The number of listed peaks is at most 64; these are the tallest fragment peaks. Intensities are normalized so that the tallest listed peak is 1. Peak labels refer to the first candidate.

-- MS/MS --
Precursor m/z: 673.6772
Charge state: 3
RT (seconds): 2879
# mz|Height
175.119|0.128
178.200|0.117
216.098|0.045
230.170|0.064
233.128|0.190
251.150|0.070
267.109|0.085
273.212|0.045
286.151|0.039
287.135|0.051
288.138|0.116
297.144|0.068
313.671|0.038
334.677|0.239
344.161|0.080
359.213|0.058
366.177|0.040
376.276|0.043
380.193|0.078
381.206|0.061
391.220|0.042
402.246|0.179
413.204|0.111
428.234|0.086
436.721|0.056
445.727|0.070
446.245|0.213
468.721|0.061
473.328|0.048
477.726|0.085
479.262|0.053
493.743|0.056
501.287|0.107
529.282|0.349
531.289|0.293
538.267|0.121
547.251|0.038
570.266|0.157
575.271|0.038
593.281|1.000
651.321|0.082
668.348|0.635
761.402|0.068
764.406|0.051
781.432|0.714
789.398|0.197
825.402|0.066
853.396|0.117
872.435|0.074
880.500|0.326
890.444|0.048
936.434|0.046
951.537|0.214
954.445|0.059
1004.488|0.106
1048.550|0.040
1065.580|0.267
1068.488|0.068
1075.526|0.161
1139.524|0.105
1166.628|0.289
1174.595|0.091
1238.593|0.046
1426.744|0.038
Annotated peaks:
| m/z | ion |
|---|---|
| 175.119 | y1 |
| 216.098 | internal TN |
| 230.170 | whole tag |
| 251.150 | internal IH |
| 267.109 | internal HE |
| 286.151 | y2-NH3 |
| 287.135 | internal TNA |
| 334.677 | y5++ |
| 359.213 | b1 |
| 366.177 | internal HEV |
| 380.193 | internal IHE |
| 391.220 | y6++ |
| 402.246 | y3 |
| 428.234 | b2-H2O |
| 446.245 | b2 |
| 479.262 | internal VIHE |
| 529.282 | b3-CH4SO |
| 531.289 | y4 |
| 547.251 | internal PYTNA |
| 575.271 | b3-H2O |
| 593.281 | b3 |
| 651.321 | y5-NH3 |
| 668.348 | y5 |
| 764.406 | y6-NH3 |
| 781.432 | y6 |
| 789.398 | b5-CH4SO |
| 825.402 | a5 |
| 853.396 | b5 |
| 880.500 | y7 |
| 890.444 | b6-CH4SO |
| 936.434 | b6-H2O |
| 951.537 | y8 |
| 954.445 | b6 |
| 1004.488 | b7-CH4SO |
| 1048.550 | y9-NH3 |
| 1065.580 | y9 |
| 1068.488 | b7 |
| 1075.526 | b8-CH4SO |
| 1139.524 | b8 |
| 1166.628 | y10 |
| 1174.595 | b9-CH4SO |
| 1238.593 | b9 |
| 1426.744 | y12 |
Proposed sequence: (tmt)-ESM(ox)PYTNAVIHEVQR (prob. 0.99)
Modified residues: a TMT 6/10/11-plex tag on the N-terminus and oxidation on M3
Intensity explained: 80%
Bonds covered: 12 of 14
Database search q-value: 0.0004
Stretches of unproven order: P4-Y5, V13-Q14

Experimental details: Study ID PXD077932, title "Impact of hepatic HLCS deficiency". Sample origin: Mus musculus. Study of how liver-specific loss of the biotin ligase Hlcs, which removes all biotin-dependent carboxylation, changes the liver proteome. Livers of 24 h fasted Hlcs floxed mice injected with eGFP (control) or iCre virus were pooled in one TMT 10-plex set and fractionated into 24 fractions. Recorded for this sample: run type: fraction series; material: liver; genotype: Hlcs floxed; time: 24 h fasted; tmt mix: eGFP-injected control and iCre-injected Hlcs liver knockout; fraction: 23. Enzyme: trypsin. Fragmentation: HCD; instrument: Orbitrap Fusion Lumos.